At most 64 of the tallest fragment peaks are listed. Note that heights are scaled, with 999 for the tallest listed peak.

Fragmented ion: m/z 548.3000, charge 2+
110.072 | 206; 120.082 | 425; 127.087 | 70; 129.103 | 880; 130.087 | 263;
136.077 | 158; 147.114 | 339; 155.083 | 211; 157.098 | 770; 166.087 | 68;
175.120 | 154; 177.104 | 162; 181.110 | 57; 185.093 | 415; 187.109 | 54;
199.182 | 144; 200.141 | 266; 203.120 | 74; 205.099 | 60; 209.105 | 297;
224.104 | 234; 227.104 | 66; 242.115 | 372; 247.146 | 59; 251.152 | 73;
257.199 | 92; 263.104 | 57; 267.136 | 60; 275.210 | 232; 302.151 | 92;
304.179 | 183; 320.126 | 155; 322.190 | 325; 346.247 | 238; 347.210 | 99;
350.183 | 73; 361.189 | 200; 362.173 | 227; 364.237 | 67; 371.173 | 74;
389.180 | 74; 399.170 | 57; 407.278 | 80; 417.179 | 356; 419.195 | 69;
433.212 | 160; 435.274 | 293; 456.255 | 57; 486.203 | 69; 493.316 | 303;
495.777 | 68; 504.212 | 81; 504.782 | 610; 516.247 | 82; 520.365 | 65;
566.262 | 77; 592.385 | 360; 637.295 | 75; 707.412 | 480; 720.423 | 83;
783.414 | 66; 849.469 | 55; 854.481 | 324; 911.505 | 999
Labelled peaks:
* 147.114 = y1
* 275.210 = y2
* 346.247 = y3
* 493.316 = y4
* 592.385 = y5
* 707.412 = y6
* 854.481 = y7
* 911.505 = y8
* 456.255 = y8 2+
* 504.782 = y9 2+
* 185.093 = b2
* 242.115 = b3
* 504.212 = b5
* 129.103 = y1-H2O
* 130.087 = y1-NH3
* 257.199 = y2-H2O
* 495.777 = y9-H2O 2+
* 224.104 = b3-H2O
* 371.173 = b4-H2O
* 486.203 = b5-H2O
* 157.098 = a2
* 127.087 = int. PG-CO
* 155.083 = int. PG
* 177.104 = int. GF-CO
* 200.141 = int. AK
* 205.099 = int. GF
* 247.146 = int. VF
* 263.104 = int. FD
* 302.151 = int. PGF
* 320.126 = int. GFD
* 347.210 = int. FAK
* 362.173 = int. FDV
* 417.179 = int. PGFD
* 419.195 = int. GFDV
* 433.212 = int. DVFA
* 516.247 = int. PGFDV
* 120.082 = immonium F
Sequence: SPGFDVFAKK 99%
Elemental formula: C52H78N12O14
Monoisotopic mass: 1094.5760 Da
Precursor error: +8.6 ppm
Bonds covered: 9 of 9
Observed mass: 1094.585 Da

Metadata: The sample was taken from Homo sapiens. How were the ions fragmented? By HCD.